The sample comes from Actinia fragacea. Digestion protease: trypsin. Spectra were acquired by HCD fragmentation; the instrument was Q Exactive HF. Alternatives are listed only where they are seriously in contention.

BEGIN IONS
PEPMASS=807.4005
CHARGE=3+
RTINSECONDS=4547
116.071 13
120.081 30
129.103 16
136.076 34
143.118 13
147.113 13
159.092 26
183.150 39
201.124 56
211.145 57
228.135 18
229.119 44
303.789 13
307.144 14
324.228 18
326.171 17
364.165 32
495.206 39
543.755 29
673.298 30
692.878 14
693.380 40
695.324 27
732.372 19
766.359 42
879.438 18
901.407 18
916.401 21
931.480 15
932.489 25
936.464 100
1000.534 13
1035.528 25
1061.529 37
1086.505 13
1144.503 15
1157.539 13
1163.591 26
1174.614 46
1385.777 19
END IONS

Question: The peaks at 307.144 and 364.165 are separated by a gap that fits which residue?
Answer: The residue matching the gap of 57.021 is glycine (G), residue mass 57.021.

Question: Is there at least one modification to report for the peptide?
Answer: Yes. Mods: carbamidomethylation on C7 and carbamidomethylation on C23.

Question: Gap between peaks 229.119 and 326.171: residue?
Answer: A gap of 97.052 fits proline (P), residue mass 97.053.

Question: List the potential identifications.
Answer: VEPGSTC(+57.02)AVWGLGAVGLATVMGC(+57.02)K
Est. probability: 0.99
Next best: none close

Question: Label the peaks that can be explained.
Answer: 129.103 [y1-H2O]; 147.113 [y1]; 159.092 [imm(W)]; 201.124 [a2]; 228.135 [GLG internal]; 229.119 [b2]; 307.144 [y2]; 326.171 [b3]; 364.165 [y3]; 495.206 [y4]; 695.324 [y6]; 766.359 [y7]; 879.438 [y8]; 901.407 [b9]; 936.464 [y9]; 1035.528 [y10]; 1144.503 [b11]; 1163.591 [y12]

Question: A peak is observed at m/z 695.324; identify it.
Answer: Peak at m/z 695.324, assigned y6: the last 6 residues (TVMGCK), charge 1+.

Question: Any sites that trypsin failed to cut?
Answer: No.

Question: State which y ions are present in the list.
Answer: y1, y2, y3, y4, y6, y7, y8, y9, y10 and y12.